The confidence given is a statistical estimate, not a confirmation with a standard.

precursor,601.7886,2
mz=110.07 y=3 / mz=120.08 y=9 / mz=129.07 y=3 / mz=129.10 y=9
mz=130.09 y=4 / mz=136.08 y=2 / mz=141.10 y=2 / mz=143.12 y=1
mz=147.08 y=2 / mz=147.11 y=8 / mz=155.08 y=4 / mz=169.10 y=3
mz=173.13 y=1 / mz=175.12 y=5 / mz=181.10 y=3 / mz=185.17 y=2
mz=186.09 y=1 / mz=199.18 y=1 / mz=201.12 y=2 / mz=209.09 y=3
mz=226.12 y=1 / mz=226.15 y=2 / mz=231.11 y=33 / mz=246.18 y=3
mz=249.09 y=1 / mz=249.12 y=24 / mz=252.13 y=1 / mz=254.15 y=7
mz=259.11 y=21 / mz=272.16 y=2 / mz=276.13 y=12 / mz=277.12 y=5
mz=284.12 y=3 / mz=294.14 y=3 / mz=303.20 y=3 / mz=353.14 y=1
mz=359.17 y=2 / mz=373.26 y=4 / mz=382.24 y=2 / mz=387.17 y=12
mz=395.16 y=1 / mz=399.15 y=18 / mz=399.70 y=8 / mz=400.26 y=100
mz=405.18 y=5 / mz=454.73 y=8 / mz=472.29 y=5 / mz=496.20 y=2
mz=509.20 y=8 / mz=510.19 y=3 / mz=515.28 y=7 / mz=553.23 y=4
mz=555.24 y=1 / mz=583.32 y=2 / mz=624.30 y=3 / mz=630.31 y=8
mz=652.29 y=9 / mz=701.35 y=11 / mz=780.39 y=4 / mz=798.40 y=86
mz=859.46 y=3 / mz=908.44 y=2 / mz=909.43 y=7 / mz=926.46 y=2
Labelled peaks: 120.08 imm(F); 129.10 y1-H2O; 130.09 y1-NH3; 141.10 internal PA-CO; 147.11 y1; 155.08 internal PG; 169.10 internal PA; 226.12 internal QP; 246.18 y2; 249.12 a2; 254.15 internal PGV; 259.11 b2-H2O; 276.13 internal FQ; 277.12 b2; 284.12 internal PAD; 303.20 y3; 382.24 y4-H2O; 387.17 b3-H2O; 399.15 internal PADD; 399.70 y8²⁺; 400.26 y4; 405.18 b3; 454.73 y9-H2O²⁺; 496.20 internal PADDP; 515.28 y5; 553.23 internal PADDPG; 630.31 y6; 701.35 y7; 780.39 y8-H2O; 798.40 y8; 908.44 y9-H2O; 909.43 y9-NH3; 926.46 y9
Match: EFQPADDPGVK
ID confidence: almost certain, 99%
Chemical formula: C53H79N13O19 | Calculated monoisotopic mass: 1201.5615 Da | Mass error: +0.9 ppm | Cleavages seen: 9 of 10 | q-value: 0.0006

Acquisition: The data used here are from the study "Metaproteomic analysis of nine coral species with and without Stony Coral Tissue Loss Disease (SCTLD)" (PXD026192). Experimental condition: organism: Dichocoenia stokesii; material: coral nubbin (tissue with skeleton). Proteins were cut into peptides with trypsin. Instrument used: Orbitrap Fusion Lumos.